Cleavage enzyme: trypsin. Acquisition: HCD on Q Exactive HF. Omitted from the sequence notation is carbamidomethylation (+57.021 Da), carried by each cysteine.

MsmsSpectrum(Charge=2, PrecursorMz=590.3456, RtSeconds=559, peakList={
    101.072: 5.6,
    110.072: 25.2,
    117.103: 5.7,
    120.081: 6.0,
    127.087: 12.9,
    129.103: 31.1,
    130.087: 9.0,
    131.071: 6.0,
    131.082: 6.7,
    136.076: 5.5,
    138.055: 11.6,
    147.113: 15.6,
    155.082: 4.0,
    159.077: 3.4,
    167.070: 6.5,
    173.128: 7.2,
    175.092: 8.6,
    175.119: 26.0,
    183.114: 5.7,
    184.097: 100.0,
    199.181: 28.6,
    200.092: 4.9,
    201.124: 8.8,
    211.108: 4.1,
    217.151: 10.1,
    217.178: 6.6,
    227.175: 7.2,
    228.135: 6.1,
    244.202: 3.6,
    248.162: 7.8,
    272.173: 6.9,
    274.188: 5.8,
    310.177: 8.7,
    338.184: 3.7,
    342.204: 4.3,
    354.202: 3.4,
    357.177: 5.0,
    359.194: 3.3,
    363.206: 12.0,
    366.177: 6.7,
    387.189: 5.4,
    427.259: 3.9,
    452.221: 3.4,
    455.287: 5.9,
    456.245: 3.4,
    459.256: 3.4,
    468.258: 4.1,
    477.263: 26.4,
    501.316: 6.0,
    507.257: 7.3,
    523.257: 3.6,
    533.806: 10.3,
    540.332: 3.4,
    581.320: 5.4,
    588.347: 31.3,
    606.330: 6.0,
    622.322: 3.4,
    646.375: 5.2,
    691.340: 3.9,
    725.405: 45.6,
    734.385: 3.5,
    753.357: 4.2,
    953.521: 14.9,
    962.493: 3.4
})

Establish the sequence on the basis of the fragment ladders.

Precursor m/z 590.3456, charge 2+, neutral mass 1178.677 Da.

With water plus a proton (19.018) as the starting point, the y ladder from the C-terminus reads:
y1 175.119: +156.101 = R
y2 274.188: +99.069 = V
y4 501.316: +227.128 = perhaps A + R, or L/I + N, or Q + V (order unknown)
y5 588.347: +87.031 = S
y6 725.405: +137.058 = H
y 953.521: +228.116 = perhaps D + L/I, or E + V (order unknown)
Interval from the last y ion to the full peptide (MH+): 226.16 = maybe L/I + L/I

From a start of one proton (1.007), the b ions read from the N-terminal end:
b2 227.175: +226.168 = maybe L/I + L/I
b 455.287: +228.112 = perhaps D + L/I, or E + V, or M + P (order unknown)

From these steps alone: (226.168 Da)(228.112 Da)HS(227.128 Da)VR.

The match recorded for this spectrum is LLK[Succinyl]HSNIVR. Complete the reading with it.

The gap of 226.168 is LL, calculated 226.168.
The gap of 228.112 is K[Succinyl], calculated 228.111.
The gap of 227.128 is NI, calculated 227.127.
The peptide's calculated mass is 1178.677 Da.

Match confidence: firm
Identified fragments: imm H (110.072), y1 (175.119), a2 (199.181), b2 (227.175), y2 (274.188), y6-18^2 (354.202), y6^2 (363.206), b3 (455.287), y7-18^2 (468.258), y7^2 (477.263), y4 (501.316), y8^2 (533.806), y5 (588.347), y6 (725.405), y7 (953.521)